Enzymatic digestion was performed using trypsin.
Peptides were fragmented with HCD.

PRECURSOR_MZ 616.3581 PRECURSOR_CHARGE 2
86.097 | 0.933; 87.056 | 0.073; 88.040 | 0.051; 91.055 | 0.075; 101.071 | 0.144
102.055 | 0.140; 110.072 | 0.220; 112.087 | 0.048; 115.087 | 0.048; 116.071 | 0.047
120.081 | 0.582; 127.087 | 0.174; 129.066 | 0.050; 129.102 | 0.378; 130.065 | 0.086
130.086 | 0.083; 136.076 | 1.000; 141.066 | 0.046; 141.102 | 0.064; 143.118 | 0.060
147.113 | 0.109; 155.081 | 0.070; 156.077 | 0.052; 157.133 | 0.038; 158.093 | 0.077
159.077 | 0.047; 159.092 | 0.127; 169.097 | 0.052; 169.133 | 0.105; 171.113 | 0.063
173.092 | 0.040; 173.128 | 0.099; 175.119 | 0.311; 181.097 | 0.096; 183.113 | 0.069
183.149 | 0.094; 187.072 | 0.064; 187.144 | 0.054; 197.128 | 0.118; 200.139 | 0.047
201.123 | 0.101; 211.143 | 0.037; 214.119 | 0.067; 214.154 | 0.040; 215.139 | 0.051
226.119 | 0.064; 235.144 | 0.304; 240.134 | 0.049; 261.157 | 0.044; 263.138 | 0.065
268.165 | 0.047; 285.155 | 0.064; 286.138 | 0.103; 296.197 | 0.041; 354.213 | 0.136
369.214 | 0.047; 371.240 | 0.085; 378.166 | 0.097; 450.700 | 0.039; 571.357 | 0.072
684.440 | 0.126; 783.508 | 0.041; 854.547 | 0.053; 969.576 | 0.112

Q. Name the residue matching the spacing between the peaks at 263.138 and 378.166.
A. The gap comes to 115.028. The residue that fits is aspartate (D), residue mass 115.027.

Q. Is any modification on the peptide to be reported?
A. No modifications to list.

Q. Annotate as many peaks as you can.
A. 175.12 -> y1 | 371.24 -> y3 | 571.36 -> y5 | 684.44 -> y6 | 783.51 -> y7 | 854.55 -> y8 | 969.58 -> y9 | 263.14 -> b2 | 378.17 -> b3 | 158.09 -> y1-NH3 | 354.21 -> y3-NH3 | 235.14 -> a2 | 143.12 -> int. AV-CO | 159.08 -> int. DA-CO | 169.13 -> int. VP-CO | 171.11 -> int. AV | 173.13 -> int. TV-CO | 183.11 -> int. TV-H2O | 187.07 -> int. DA | 187.14 -> int. LT-CO | 197.13 -> int. VP | 201.12 -> int. TV | 215.14 -> int. LT | 286.14 -> int. VDA | 296.20 -> int. VPV | 86.10 -> immonium L/I | 88.04 -> immonium D | 112.09 -> immonium R-NH3 | 136.08 -> immonium Y

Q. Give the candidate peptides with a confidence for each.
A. {"YVDAVLTVPVR": "high, 99%"}

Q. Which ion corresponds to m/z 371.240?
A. m/z 371.240 corresponds to y3, i.e. the last 3 residues (PVR), charge 1+.

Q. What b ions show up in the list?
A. b2 and b3.

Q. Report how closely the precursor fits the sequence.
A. Against the calculated m/z of 616.3559, the error is +3.6 ppm.

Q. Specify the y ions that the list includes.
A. y1, y3, y5, y6, y7, y8 and y9.